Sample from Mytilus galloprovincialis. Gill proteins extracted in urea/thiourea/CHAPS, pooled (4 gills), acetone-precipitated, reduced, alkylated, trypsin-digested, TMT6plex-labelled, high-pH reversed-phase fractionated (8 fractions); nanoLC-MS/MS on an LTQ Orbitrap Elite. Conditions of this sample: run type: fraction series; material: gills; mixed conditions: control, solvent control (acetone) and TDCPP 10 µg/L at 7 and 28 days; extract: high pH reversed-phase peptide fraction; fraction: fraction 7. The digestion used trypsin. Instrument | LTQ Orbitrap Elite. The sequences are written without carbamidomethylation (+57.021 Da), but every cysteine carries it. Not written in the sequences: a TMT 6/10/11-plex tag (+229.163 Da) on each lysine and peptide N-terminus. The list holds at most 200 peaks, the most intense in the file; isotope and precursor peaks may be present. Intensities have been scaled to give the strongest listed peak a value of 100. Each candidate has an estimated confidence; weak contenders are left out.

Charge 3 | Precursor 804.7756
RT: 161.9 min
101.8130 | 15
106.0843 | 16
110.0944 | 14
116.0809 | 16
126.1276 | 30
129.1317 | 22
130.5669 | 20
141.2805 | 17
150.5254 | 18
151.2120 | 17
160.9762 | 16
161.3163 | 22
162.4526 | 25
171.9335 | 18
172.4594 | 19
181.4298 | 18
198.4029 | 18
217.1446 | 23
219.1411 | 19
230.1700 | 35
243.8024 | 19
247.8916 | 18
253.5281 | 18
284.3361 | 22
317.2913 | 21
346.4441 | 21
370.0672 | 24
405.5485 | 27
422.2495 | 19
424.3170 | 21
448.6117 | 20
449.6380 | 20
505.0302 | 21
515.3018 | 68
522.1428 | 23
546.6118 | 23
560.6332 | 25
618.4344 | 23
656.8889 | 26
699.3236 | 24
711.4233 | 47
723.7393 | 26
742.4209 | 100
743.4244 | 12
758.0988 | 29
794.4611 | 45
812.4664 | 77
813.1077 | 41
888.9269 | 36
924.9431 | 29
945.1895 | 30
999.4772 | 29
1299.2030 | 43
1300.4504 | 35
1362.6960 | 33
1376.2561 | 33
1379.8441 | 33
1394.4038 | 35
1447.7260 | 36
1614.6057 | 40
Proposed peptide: LGDPVTITCVVTANPGATQIR
Assignment confidence: tentative, 60%
Observed mass: 2411.305 Da
Assigned peaks: y7 (742.4209); b6 (812.4664); b3 (515.3018); b5 (711.4233); b6-H2O (794.4611); tag ion (230.1700); reporter ion (126.1276); reporter ion (129.1317); y7 iso1 (743.4244)